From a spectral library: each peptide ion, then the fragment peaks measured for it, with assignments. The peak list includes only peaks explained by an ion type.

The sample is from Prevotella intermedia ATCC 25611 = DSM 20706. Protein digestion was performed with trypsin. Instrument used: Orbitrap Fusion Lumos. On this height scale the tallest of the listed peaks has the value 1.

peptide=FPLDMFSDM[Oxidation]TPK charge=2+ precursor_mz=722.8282
104.053 (int. 0.03) "Imm-M"
120.081 (int. 0.45) "Imm-F"
129.102 (int. 0.09) "y1-H2O"
147.113 (int. 0.06) "y1"
183.149 (int. 0.59) "internal PL-CO"
211.144 (int. 0.28) "internal PL"
217.134 (int. 0.71) "a2"
226.156 (int. 0.11) "y2-H2O"
244.166 (int. 0.66) "y2"
245.128 (int. 0.54) "b2"
279.116 (int. 0.06) "internal MF"
326.171 (int. 0.68) "internal PLD"
345.214 (int. 0.14) "y3"
358.213 (int. 0.16) "b3"
457.212 (int. 0.14) "internal PLDM"
473.240 (int. 0.30) "b4"
492.249 (int. 0.24) "y4"
576.285 (int. 0.15) "a5"
604.282 (int. 0.14) "b5"
607.279 (int. 0.10) "y5"
617.296 (int. 0.25) "y11-CH4SO^2"
630.308 (int. 0.11) "y6-CH4SO"
649.295 (int. 0.56) "y11^2"
694.308 (int. 0.33) "y6"
713.828 (int. 0.07) "precursor-H2O^2"
777.376 (int. 0.19) "y7-CH4SO"
841.378 (int. 0.49) "y7"
908.420 (int. 0.22) "y8-CH4SO"
953.401 (int. 0.07) "b8"
972.415 (int. 0.45) "y8"
1023.446 (int. 0.50) "y9-CH4SO"
1087.443 (int. 1.00) "y9"
1136.530 (int. 0.50) "y10-CH4SO"
1182.516 (int. 0.11) "y10-H2O"
1200.527 (int. 0.58) "y10"
1233.583 (int. 0.13) "y11-CH4SO"
1297.572 (int. 0.07) "y11"
Assignment confidence: 0.99